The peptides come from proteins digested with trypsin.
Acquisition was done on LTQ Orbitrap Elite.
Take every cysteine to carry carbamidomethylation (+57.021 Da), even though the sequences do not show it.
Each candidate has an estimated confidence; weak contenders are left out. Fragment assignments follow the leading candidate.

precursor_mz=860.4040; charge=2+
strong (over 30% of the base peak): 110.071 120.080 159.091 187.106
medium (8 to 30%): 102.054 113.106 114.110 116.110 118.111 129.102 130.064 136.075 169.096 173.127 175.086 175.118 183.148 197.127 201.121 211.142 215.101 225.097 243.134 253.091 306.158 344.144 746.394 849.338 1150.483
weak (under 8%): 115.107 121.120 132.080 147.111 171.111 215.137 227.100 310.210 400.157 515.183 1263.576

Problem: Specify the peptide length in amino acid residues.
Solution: 14 residues in total.

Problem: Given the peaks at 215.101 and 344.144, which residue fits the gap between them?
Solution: That is a gap of 129.043, so it matches glutamate (E) (residue mass 129.043).

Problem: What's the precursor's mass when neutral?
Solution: 1718.793 Da = 2 × (m/z − 1.00728).

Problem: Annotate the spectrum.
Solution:
102.054	E immonium
175.118	y(1)
187.106	a(2)
215.101	b(2)
306.158	y(2)
310.210	internal-PLV
344.144	b(3)
746.394	y(6)
1150.483	y(9)
1263.576	y(10)

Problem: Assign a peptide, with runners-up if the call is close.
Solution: DVEIIECDMPLVMR (0.99)

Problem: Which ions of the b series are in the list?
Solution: b2 and b3.

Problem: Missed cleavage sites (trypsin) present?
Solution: The peptide contains none.

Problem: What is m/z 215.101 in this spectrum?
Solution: The peak at m/z 215.101 is b(2): the first 2 residues (DV), charge 1+.

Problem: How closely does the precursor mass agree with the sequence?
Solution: Computed m/z 860.4094, giving -6.2 ppm error.